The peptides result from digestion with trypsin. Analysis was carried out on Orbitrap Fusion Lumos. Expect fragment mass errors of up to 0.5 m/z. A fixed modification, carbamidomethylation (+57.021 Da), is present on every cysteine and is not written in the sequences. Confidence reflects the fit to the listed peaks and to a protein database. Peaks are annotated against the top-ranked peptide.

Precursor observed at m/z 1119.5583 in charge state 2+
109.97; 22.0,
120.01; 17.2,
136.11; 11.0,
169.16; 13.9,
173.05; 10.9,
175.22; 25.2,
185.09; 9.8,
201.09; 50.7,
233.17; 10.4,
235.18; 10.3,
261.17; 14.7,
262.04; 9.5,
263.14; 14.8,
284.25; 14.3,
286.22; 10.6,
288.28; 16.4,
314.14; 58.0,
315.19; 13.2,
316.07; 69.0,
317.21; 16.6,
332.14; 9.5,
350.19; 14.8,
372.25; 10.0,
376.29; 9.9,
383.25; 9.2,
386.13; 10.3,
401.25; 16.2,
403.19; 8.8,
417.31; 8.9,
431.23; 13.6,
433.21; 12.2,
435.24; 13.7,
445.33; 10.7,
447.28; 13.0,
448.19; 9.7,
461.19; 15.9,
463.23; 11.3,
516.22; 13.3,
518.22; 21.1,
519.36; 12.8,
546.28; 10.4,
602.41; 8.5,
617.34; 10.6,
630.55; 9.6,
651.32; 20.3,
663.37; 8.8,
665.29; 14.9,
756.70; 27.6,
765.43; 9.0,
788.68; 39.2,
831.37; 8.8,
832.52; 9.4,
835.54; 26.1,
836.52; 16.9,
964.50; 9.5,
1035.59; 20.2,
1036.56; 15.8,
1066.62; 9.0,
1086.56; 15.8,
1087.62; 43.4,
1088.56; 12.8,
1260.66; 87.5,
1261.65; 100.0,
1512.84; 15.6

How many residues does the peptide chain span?
20 residues long.

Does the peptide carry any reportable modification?
Yes. Modification entry: oxidation on M9.

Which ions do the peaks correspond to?
120.01: F immonium
136.11: Y immonium
173.05: a2
175.22: y1
201.09: b2
286.22: a3
288.28: y2
314.14: b3
383.25: y3-H2O
401.25: y3
433.21: a4
461.19: b4
546.28: y4-H2O
651.32: y5
663.37: b6
788.68: y14++
831.37: b8
835.54: y7
836.52: y7 13C
964.50: y8
1035.59: y9
1036.56: y9 13C
1260.66: y11

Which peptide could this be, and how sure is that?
{"AEIFSDPAM[Oxidation]PQAEALSYLLR": "99%"}

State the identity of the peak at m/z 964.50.
It is y8 at m/z 964.50: the last 8 residues (EALSYLLR), charge 1+.

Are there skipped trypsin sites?
Zero.

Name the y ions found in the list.
y1, y2, y3, y5, y7, y8, y9, y11 and y14.

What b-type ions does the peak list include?
b2, b3, b4, b6 and b8.